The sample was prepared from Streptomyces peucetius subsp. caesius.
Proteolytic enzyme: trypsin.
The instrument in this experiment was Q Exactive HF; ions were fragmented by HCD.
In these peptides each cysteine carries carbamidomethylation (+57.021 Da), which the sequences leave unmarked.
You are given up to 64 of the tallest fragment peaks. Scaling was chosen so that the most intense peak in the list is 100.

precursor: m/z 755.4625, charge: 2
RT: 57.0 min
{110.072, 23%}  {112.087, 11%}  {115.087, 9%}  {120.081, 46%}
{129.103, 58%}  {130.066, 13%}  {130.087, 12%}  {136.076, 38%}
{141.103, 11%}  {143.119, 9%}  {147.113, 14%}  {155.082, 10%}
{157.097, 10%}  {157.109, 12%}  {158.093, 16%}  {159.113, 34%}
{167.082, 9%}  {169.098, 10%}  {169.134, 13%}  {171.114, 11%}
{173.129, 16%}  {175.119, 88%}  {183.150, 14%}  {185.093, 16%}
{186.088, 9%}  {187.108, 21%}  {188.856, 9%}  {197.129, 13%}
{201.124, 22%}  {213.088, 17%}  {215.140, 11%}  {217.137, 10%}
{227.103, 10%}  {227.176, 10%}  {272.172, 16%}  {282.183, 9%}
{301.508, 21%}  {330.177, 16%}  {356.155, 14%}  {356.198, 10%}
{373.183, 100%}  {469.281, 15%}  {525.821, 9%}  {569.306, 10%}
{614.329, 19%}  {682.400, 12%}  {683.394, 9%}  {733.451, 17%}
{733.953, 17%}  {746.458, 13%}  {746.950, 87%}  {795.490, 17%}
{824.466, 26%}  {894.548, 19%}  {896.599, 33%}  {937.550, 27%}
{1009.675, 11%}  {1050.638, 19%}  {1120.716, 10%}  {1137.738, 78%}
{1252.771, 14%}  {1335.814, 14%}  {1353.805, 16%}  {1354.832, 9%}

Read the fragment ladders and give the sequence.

The precursor, m/z 755.4625 with charge state 2+, has neutral mass 1508.910 Da.

The y-ion series, read from the C-terminus, with a start of 19.018 (water plus a proton):
y1 175.119: +156.101 = R
y 896.599: +721.480 = an unresolved gap
y 1009.675: +113.076 = L/I
y 1137.738: +128.063 = Q
y 1252.771: +115.033 = D
y 1353.805: +101.034 = T
Remaining mass between the last y ion and MH+: 156.11 = R

The b series goes from the N-terminus, and its starting value is a proton (1.007):
b 373.183: +372.176 = perhaps W + W
b 614.329: +241.146 = possibly L/I + Q
b 824.466: +210.137 = possibly L/I + P
b 937.550: +113.084 = L/I
b 1050.638: +113.088 = L/I
b 1335.814: +285.176 = an unresolved gap
MH+ - H2O - last b ion: 156.09 = R

Putting the steps together: RTDQL(210.137 Da)LL(285.176 Da)R. This is not a full sequence. I and L are not distinguished.

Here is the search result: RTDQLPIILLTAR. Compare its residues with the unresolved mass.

210.137 Da is PI, whose residues add up to 210.137.
285.176 Da is LTA, whose residues add up to 285.169.
Whole peptide: calculated 1508.904 Da, measured 1508.910.

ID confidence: 99%
Marked peaks: 112.087 is imm. R-NH3; 157.109 is y1-H2O; 158.093 is y1-NH3; 175.119 is y1; 197.129 is LT-H2O internal; 215.140 is LT internal; 227.176 is II internal; 330.177 is y3-NH3; 356.155 is b3-NH3; 356.198 is b6^2; 373.183 is b3; 469.281 is b8^2; 525.821 is b9^2; 614.329 is b5; 746.458 is precursor-H2O^2; 746.950 is precursor-NH3^2; 824.466 is b7; 896.599 is y8; 937.550 is b8; 1009.675 is y9; 1050.638 is b9; 1120.716 is y10-NH3; 1137.738 is y10; 1252.771 is y11; 1335.814 is b12; 1353.805 is y12